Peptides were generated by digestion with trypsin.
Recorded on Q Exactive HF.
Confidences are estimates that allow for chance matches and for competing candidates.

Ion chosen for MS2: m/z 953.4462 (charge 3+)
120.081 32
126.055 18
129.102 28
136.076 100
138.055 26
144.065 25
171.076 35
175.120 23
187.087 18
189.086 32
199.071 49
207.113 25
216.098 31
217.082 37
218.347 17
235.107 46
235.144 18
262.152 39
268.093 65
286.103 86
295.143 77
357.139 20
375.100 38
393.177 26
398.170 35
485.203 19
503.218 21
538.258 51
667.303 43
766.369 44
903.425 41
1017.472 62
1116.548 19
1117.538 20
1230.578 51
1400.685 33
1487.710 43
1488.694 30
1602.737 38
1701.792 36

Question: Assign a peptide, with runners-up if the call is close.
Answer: DTSAGAGTYAYVVDSGINVNHVEFESR
Confidence in the match: very high, 99%
Could also be: n/a

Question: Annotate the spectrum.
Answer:
y1 +R 175.120
y2 +S 262.152
y4 +FE 538.258
y5 +E 667.303
y6 +V 766.369
y7 +H 903.425
y8 +N 1017.472
y9 +V 1116.548
y10 +N 1230.578
y12 +GI 1400.685
y13 +S 1487.710
y14 +D 1602.737
y15 +V 1701.792
b2 +DT 217.082
b6 503.218
b2-H2O 199.071
b3-H2O 286.103
b4-H2O 357.139
b6-H2O 485.203
a2 189.086
YA-CO internal 207.113
SAG internal 216.098
YA internal 235.107
AGTY internal 393.177
YAY internal 398.170
Imm-F 120.081
Imm-Y 136.076

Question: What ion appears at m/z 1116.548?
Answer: m/z 1116.548 is identified as y9, representing the last 9 residues (VNHVEFESR), charge 1+.

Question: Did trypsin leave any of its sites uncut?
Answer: There are none.

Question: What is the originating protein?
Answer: Alkaline protease 1 (alp1, P28296, Aspergillus fumigatus), residues 149 to 175.